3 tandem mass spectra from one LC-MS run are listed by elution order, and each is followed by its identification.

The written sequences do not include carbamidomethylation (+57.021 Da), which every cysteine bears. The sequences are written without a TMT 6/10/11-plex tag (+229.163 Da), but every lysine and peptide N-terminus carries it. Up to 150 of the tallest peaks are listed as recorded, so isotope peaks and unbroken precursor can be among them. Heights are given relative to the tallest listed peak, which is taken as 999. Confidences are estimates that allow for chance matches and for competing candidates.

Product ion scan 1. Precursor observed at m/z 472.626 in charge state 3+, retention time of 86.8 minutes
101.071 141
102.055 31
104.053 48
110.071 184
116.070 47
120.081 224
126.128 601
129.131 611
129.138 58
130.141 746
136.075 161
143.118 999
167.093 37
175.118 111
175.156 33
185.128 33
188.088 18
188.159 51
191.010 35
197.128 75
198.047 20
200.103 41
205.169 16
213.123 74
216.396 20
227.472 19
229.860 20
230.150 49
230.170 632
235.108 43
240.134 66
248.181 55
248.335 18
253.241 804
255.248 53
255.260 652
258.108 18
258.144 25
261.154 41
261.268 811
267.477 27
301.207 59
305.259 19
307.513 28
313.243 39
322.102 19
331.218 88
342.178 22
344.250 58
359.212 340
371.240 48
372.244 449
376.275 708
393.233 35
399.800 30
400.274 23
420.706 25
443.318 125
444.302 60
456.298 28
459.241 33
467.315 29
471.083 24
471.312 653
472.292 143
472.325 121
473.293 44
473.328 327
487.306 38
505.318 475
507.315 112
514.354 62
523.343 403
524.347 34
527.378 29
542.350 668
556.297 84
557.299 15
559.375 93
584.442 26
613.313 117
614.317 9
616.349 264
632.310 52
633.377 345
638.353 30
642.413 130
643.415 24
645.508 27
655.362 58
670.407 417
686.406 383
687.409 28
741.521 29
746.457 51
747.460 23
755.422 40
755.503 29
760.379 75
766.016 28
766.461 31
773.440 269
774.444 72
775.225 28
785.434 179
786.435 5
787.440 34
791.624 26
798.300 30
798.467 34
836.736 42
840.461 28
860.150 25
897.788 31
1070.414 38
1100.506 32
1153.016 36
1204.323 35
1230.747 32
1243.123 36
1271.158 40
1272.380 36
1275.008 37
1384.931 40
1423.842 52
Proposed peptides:
1) AAVAQLQEK, probability 99%
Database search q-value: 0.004
Observed mass: 1414.856 Da
Peak identities: imm Q = 101.071; imm E = 102.055; reporter ion = 126.128; reporter ion = 129.131; reporter ion = 129.138; reporter ion = 130.141; cleaved tag = 230.170; b1 = 301.207; a2 = 344.250; b2 = 372.244; y1 = 376.275; a3 = 443.318; y2-18 = 487.306; y2 = 505.318; a4 = 514.354; b4 = 542.350; y3-17 = 616.349; y3 = 633.377; a5 = 642.413; a5+i = 643.415; b5 = 670.407; y4 = 746.457; y4+i = 747.460; b6-17 = 766.461

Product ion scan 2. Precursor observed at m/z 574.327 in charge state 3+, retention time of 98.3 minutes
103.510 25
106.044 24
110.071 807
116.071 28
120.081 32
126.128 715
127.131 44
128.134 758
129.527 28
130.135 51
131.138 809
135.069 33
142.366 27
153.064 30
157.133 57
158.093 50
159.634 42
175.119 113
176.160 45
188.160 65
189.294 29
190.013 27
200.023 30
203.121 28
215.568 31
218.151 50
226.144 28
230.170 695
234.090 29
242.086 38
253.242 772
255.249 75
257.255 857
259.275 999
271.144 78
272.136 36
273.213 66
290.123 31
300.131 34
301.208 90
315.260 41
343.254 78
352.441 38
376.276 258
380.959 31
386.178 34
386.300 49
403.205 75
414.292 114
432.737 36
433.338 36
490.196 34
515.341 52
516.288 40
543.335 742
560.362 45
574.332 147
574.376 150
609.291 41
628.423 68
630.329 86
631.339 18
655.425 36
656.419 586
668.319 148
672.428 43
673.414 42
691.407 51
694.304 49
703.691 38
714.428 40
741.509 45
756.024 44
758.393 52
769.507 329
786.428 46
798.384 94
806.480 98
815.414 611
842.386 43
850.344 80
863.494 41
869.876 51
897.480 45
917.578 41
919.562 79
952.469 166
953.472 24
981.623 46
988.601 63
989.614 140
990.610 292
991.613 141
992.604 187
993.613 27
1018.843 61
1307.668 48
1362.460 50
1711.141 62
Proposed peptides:
1) AIELLHGQNIGGNR, probability 99%
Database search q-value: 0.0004
Observed mass: 1719.959 Da
Peak identities: imm H = 110.071; reporter ion = 126.128; reporter ion = 127.131; reporter ion = 128.134; reporter ion = 130.135; reporter ion = 131.138; y1-17 = 158.093; y1 = 175.119; cleaved tag = 230.170; y2-17 = 272.136; a1 = 273.213; internal-GQN = 300.131; b1 = 301.208; y4-17 = 386.178; a2 = 386.300; y4 = 403.205; b2 = 414.292; a3 = 515.341; y5 = 516.288; b3 = 543.335; a4 = 628.423; y6 = 630.329; b4 = 656.419; a5 = 741.509; y7 = 758.393; b5 = 769.507; y8-17 = 798.384; y8 = 815.414; y9 = 952.469; y9+i = 953.472

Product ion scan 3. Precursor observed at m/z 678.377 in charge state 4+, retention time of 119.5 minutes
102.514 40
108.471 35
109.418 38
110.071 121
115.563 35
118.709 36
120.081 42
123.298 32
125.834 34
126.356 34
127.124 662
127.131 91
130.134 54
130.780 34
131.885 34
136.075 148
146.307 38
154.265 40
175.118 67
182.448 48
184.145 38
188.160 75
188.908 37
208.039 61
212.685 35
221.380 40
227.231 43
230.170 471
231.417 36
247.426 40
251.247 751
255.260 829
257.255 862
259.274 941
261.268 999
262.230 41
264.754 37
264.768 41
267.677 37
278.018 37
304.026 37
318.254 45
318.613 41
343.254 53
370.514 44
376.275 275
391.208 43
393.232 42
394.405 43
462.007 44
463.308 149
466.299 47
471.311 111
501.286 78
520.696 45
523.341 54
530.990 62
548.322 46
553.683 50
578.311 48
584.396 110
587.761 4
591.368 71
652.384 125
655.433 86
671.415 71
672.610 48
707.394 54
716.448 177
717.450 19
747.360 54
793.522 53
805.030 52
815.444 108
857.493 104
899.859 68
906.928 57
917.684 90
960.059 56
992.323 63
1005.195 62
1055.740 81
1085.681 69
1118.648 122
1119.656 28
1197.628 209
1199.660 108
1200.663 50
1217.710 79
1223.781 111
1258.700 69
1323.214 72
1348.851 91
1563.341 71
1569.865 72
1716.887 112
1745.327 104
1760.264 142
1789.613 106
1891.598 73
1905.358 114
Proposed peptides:
1) LQIASDESYKDPSNIQSK, probability 90%
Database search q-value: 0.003
Observed mass: 2709.479 Da
Peak identities: reporter ion = 127.124; reporter ion = 127.131; reporter ion = 130.134; imm Y = 136.075; cleaved tag = 230.170; b1 = 343.254; y1 = 376.275; y2 = 463.308; b2 = 471.311; b3 = 584.396; y3 = 591.368; b4 = 655.433; b6 = 857.493

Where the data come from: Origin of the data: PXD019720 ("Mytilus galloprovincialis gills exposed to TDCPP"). The sample analysed here came from Mytilus galloprovincialis. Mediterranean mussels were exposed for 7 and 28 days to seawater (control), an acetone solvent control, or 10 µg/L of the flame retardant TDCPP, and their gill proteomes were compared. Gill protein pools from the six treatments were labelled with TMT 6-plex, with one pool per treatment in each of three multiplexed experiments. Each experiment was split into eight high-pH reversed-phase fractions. The sample: run type: fraction series; material: gills; mixed conditions: control, solvent control (acetone) and TDCPP 10 µg/L at 7 and 28 days; extract: high pH reversed-phase peptide fraction; fraction: fraction 5. Proteolysis: trypsin. Acquired on LTQ Orbitrap Elite.